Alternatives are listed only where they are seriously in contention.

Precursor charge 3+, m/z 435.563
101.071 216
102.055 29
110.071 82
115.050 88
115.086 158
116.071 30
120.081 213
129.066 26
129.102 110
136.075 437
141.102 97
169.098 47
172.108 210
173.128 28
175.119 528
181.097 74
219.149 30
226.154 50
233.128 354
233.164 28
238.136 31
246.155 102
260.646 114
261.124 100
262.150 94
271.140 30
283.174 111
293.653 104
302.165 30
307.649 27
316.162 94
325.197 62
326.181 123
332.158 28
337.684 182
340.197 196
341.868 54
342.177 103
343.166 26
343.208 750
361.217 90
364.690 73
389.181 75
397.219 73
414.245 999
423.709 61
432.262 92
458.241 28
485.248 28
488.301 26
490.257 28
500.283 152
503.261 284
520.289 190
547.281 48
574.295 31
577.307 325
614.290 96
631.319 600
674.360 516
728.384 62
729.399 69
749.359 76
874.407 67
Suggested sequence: K(gg)PYQPYAPAR (0.99)
Molecular formula: C60H89N17O16
Calculated mass: 1303.6673 Da
Explained intensity: 72%
Cleavages seen: 8 of 9
Protein match: T-cell-specific surface glycoprotein CD28 (Cd28, P31041)
Position in protein: 202-211
Neutral mass: 1303.667 Da
Order taken from the database: K1-P2
What each peak is:
  101.071 Imm-Q
  136.075 Imm-Y
  141.102 int. AP-CO
  169.098 int. AP
  172.108 y(3)++
  175.119 y(1)
  233.128 int. PY-CO
  246.155 y(2)
  261.124 int. PY
  307.649 b(4)-NH3++
  316.162 b(4)++
  325.197 y(3)-H2O
  326.181 y(3)-NH3
  332.158 int. PYA
  337.684 y(6)++
  340.197 b(2)
  343.208 y(3)
  364.690 b(5)++
  389.181 int. PYQ
  397.219 y(4)-NH3
  414.245 y(4)
  485.248 b(3)-H2O
  503.261 b(3)
  577.307 y(5)
  614.290 b(4)-NH3
  631.319 b(4)
  674.360 y(6)
  874.407 b(6)-NH3

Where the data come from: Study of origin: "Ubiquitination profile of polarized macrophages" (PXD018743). Material from Mus musculus was analysed. The proteins had been digested by trypsin. MS instrument: Q Exactive | fragmentation: HCD.